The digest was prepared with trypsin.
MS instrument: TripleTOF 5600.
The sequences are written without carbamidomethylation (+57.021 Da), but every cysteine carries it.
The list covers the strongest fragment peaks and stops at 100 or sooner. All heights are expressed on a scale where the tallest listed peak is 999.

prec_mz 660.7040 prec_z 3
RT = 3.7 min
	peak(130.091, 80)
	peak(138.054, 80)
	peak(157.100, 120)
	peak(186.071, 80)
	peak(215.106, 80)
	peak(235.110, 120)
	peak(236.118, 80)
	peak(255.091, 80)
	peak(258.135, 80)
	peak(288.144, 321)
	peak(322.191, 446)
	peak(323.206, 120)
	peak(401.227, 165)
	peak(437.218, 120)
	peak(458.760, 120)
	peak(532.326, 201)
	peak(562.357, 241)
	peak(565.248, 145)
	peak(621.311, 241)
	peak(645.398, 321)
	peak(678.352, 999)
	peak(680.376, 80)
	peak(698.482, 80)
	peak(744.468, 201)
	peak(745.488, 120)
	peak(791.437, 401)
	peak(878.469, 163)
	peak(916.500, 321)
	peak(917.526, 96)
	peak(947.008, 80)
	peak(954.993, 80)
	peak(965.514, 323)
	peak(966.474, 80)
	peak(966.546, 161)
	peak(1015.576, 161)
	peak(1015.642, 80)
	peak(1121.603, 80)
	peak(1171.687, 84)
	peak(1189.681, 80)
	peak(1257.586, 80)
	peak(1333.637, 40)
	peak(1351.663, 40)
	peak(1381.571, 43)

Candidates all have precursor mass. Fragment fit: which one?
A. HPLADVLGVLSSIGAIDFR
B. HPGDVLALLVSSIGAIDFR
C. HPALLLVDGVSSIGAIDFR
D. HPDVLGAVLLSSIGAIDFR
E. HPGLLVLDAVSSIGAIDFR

Option C. Ion types: b and y; matched: 9 for A, 10 for B, 15 for C, 9 for D and 10 for E.

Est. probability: 0.99
Explained peaks:
y2	322.191
y3	437.218
y6	678.352
y7	791.437
y8	878.469
y9	965.514
y11	1121.603
b5	532.326
b6	645.398
b6++	323.206
b7	744.468
b9++	458.760
b10	1015.576
b12	1189.681
b14++	680.376
b3-H2O	288.144
b4-H2O	401.227